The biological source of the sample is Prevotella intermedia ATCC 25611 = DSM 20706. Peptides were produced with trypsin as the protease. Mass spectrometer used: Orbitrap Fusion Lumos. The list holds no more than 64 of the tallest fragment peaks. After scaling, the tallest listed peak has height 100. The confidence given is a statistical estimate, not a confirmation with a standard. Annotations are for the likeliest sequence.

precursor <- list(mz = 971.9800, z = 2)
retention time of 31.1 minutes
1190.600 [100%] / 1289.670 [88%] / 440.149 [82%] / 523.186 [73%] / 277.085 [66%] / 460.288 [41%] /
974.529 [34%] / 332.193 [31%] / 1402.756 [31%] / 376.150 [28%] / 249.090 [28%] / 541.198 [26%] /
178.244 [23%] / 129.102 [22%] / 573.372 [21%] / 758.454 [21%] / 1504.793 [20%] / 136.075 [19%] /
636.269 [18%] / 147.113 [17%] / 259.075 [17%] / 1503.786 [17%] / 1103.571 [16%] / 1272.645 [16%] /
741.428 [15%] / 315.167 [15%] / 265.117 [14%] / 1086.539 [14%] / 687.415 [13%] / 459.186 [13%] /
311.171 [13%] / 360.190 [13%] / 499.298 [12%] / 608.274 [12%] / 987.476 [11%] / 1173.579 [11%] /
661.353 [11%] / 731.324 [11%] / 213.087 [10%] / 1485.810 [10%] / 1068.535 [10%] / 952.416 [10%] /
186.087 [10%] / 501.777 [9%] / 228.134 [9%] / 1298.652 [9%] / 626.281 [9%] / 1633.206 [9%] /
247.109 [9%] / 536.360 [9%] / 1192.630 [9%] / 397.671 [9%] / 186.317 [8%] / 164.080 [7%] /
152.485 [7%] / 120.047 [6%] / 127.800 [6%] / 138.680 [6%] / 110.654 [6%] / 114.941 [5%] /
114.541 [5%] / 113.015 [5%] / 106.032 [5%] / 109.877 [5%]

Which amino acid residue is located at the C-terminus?
It is lysine (K).

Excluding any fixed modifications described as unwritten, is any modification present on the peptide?
Yes. To report: oxidation on M1.

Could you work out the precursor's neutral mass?
Using (m/z − 1.00728) × 2, the mass is 1941.945 Da.

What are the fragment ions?
147.113 (y1+ +K), 332.193 (y3+ +QG), 460.288 (y4+ +K), 573.372 (y5+ +L), 687.415 (y6+ +N), 758.454 (y7+ +A), 974.529 (y9+ +SE), 1103.571 (y10+ +E), 1190.600 (y11+ +S), 1289.670 (y12+ +V), 1402.756 (y13+ +I), 277.085 (b2+ +M(ox)E), 440.149 (b3+ +Y), 541.198 (b4+ +T), 129.102 (y1-H2O+), 315.167 (y3-NH3+), 741.428 (y7-NH3+), 1086.539 (y10-NH3+), 1173.579 (y11-NH3+), 1272.645 (y12-NH3+), 213.087 (b2-CH4SO+), 259.075 (b2-H2O+), 376.150 (b3-CH4SO+), 523.186 (b4-H2O+), 636.269 (b5-H2O+), 120.047 (a1+), 249.090 (a2+), 186.087 (int AN), 228.134 (int NL), 247.109 (int YT-H2O), 265.117 (int YT), 136.075 (immonium Y)

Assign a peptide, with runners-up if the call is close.
M(ox)EYTIVSESEANLKQGK (highly likely, 90%)

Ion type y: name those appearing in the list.
y1, y3, y4, y5, y6, y7, y9, y10, y11, y12 and y13.

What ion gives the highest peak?
At m/z 1190.600: y11+, corresponding to the last 11 residues (SESEANLKQGK), charge 1+.

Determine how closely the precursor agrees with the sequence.
The mass error is +5.2 ppm, as the calculated m/z is 971.9750.

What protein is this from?
Transcription elongation factor GreA (greA, A0A0S3UJR8), residues 100 to 116.